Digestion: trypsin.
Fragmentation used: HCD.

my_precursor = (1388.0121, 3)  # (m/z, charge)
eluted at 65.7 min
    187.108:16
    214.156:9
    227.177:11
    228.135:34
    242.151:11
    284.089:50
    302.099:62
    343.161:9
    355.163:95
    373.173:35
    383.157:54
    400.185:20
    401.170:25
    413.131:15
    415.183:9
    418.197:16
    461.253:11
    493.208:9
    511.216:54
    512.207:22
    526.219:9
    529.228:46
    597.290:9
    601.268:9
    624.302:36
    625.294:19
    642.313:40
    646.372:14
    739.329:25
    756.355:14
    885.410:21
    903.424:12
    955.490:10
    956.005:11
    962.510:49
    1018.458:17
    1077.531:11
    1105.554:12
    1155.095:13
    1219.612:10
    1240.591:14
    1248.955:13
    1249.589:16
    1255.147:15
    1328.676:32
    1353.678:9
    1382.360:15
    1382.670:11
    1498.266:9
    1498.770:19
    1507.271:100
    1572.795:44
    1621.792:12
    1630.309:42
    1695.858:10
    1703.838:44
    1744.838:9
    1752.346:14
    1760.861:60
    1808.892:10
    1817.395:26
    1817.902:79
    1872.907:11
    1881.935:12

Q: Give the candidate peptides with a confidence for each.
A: EGDVQLNFDMPFIFAEVNADRITWLYDNTTGKQWK
Confidence: 99%
Could also be: none found

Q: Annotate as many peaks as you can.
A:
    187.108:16 ?
    214.156:9 internal-QL-28
    227.177:11 ?
    228.135:34 internal-VQ
    242.151:11 internal-QL
    284.089:50 b3-18
    302.099:62 b3
    343.161:9 internal-DVQ
    355.163:95 ?
    373.173:35 a4
    383.157:54 b4-18
    400.185:20 internal-GDVQ
    401.170:25 b4
    413.131:15 ?
    415.183:9 ?
    418.197:16 ?
    461.253:11 y3
    493.208:9 ?
    511.216:54 b5-18
    512.207:22 b5-17
    526.219:9 ?
    529.228:46 b5
    597.290:9 ?
    601.268:9 ?
    624.302:36 b6-18
    625.294:19 b6-17
    642.313:40 b6
    646.372:14 y5
    739.329:25 b7-17
    756.355:14 b7
    885.410:21 b8-18
    903.424:12 b8
    955.490:10 ?
    956.005:11 ?
    962.510:49 y8
    1018.458:17 b9
    1077.531:11 y9
    1105.554:12 y18^2
    1155.095:13 y19^2
    1219.612:10 y20^2
    1240.591:14 y10
    1248.955:13 ?
    1249.589:16 ?
    1255.147:15 y21^2
    1328.676:32 y22^2
    1353.678:9 y11
    1382.360:15 ?
    1382.670:11 ?
    1498.266:9 y25-18^2
    1498.770:19 y25-17^2
    1507.271:100 y25^2
    1572.795:44 y26^2
    1621.792:12 y27-17^2
    1630.309:42 y27^2
    1695.858:10 ?
    1703.838:44 y28^2
    1744.838:9 ?
    1752.346:14 y29-17^2
    1760.861:60 y29^2
    1808.892:10 y30-17^2
    1817.395:26 y30^2
    1817.902:79 y30^2 iso1
    1872.907:11 y31-17^2
    1881.935:12 ?

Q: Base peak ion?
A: m/z 1507.271 is due to y25^2, that is, the last 25 residues (PFIFAEVNADRITWLYDNTTGKQWK), charge 2+.

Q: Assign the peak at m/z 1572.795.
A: m/z 1572.795 is assigned as y26^2, that is, the last 26 residues (MPFIFAEVNADRITWLYDNTTGKQWK), charge 2+.

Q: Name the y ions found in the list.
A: y3, y5, y8, y9, y10, y11, y18, y19, y20, y21, y22, y25, y26, y27, y28, y29 and y30.

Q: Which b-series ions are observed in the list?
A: b3, b4, b5, b6, b7, b8 and b9.